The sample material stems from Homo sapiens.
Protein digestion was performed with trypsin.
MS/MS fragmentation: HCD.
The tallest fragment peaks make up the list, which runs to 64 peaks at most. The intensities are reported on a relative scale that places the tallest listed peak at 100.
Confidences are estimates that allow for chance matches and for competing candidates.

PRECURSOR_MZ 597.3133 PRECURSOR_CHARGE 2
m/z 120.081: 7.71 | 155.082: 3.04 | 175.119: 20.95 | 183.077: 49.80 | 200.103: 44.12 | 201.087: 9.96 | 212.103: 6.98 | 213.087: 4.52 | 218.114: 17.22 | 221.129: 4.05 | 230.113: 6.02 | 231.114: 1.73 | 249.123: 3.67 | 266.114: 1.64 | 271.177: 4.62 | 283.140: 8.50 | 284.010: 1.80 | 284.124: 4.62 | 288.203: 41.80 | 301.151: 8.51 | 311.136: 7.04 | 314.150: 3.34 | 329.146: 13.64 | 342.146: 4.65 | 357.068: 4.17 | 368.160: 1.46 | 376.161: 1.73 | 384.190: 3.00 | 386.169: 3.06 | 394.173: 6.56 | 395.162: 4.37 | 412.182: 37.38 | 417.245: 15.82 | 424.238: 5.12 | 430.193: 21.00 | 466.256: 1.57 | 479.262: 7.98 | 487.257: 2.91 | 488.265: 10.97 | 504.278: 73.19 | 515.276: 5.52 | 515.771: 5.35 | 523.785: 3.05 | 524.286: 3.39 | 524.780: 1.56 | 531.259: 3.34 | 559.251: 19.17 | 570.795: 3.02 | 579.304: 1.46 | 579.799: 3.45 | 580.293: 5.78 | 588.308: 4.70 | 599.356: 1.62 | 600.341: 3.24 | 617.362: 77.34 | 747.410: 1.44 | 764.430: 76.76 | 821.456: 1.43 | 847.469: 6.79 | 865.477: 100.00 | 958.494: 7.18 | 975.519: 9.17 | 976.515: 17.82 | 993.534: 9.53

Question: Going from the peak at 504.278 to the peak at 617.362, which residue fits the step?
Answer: Gap 113.084: leucine or isoleucine (L/I), residue mass 113.084.

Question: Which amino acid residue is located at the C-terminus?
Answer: It is arginine (R).

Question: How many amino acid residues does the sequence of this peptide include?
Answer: It has 10 residues.

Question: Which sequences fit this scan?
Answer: [Acetyl]-SAQTFLSEIR (secure)

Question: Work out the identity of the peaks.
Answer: 120.081 = immonium F; 175.119 = y1; 183.077 = b2-H2O; 200.103 = int(AQ); 201.087 = b2; 212.103 = int(QT-H2O); 221.129 = int(TF-CO); 230.113 = int(QT); 231.114 = int(TF-H2O); 249.123 = int(TF); 271.177 = y2-NH3; 288.203 = y2; 301.151 = a3; 311.136 = b3-H2O; 329.146 = b3; 412.182 = b4-H2O; 417.245 = y3; 424.238 = y7-H2O(2+); 430.193 = b4; 488.265 = y8-H2O(2+); 504.278 = y4; 523.785 = y9-H2O(2+); 524.286 = y9-H2O(2+) iso1; 559.251 = b5-H2O; 588.308 = precursor-H2O(2+); 599.356 = y5-H2O; 600.341 = y5-NH3; 617.362 = y5; 747.410 = y6-NH3; 764.430 = y6; 847.469 = y7-H2O; 865.477 = y7; 975.519 = y8-H2O; 976.515 = y8-NH3; 993.534 = y8

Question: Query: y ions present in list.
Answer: y1, y2, y3, y4, y5, y6, y7 and y8.